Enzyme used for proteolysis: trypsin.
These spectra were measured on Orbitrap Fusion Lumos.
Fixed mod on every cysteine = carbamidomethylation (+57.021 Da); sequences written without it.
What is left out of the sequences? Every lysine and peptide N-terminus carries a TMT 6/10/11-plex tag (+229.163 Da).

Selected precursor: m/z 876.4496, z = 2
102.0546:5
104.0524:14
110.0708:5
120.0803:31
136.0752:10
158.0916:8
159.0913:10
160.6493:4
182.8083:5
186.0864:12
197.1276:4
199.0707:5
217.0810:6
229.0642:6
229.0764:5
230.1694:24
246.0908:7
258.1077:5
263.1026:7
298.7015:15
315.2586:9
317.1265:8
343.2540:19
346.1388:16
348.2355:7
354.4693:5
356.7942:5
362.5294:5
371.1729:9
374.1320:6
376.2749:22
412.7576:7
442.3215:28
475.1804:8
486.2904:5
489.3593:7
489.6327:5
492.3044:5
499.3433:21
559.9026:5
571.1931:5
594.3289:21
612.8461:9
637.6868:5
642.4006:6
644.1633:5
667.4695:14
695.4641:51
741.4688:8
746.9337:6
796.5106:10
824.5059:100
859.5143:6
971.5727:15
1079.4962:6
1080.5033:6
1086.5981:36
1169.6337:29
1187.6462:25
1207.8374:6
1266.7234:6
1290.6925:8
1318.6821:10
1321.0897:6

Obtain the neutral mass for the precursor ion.
Computed: 1750.885 Da. Method: (m/z − 1.00728) × 2.

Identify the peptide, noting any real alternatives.
1) IVGPVEFDTMMNAV (0.99)

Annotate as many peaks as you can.
343.2540 [b1], 442.3215 [b2], 499.3433 [b3], 695.4641 [b5], 824.5059 [b6], 971.5727 [b7], 1086.5981 [b8], 1187.6462 [b9], 1318.6821 [b10], 1169.6337 [b9-H2O], 315.2586 [a1], 667.4695 [a5], 796.5106 [a6], 1290.6925 [a10], 158.0916 [int. NA-CO], 186.0864 [int. NA], 197.1276 [int. PV], 199.0707 [int. DT-H2O], 217.0810 [int. DT], 246.0908 [int. MN], 263.1026 [int. FD], 317.1265 [int. MNA], 102.0546 [imm(E)], 104.0524 [imm(M)], 120.0803 [imm(F)], 230.1694 [tag ion]

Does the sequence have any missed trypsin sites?
There are none.

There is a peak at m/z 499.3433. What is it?
It is b3 at m/z 499.3433: the first 3 residues (IVG), charge 1+.

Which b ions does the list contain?
b1, b2, b3, b5, b6, b7, b8, b9 and b10.